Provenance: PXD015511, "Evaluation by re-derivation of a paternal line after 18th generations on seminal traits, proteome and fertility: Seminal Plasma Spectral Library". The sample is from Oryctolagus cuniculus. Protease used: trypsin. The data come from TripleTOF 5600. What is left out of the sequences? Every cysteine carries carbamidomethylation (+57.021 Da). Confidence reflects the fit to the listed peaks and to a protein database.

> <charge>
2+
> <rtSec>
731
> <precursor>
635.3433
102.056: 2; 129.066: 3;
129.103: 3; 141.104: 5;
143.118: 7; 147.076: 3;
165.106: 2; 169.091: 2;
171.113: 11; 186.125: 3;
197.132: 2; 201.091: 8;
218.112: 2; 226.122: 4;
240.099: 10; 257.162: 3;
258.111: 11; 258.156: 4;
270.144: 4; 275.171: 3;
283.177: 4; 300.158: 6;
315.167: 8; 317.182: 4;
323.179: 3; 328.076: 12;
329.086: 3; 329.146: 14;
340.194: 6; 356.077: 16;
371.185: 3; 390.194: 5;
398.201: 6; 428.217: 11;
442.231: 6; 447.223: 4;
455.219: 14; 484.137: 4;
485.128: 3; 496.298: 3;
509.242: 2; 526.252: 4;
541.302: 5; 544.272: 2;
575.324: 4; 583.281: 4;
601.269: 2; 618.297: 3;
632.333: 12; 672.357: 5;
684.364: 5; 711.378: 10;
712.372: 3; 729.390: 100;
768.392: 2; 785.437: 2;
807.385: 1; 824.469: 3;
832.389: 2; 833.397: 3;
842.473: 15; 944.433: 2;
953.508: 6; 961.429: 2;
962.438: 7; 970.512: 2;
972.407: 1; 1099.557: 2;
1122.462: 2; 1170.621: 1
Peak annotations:
575.324  y5
672.357  y6 +P
729.390  y7 +G
842.473  y8 +I
201.091  b2 +EA
258.111  b3 +G
428.217  b5 +LG
541.302  b6 +I
711.378  y7-18
712.372  y7-17
824.469  y8-18
240.099  b3-18
102.056  a1
270.144  internal PTA
300.158  internal ALD
Possible identities:
  EAGLGIGPTALDR | 90%
Modifications: none
Chemical formula: C54H92N16O19
Calculated mass: 1268.6725 Da
Error: -0.3 ppm
Matched intensity: 44%
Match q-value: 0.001
Residues whose order the peaks leave open: E1-A2, L4-G5, T9-R13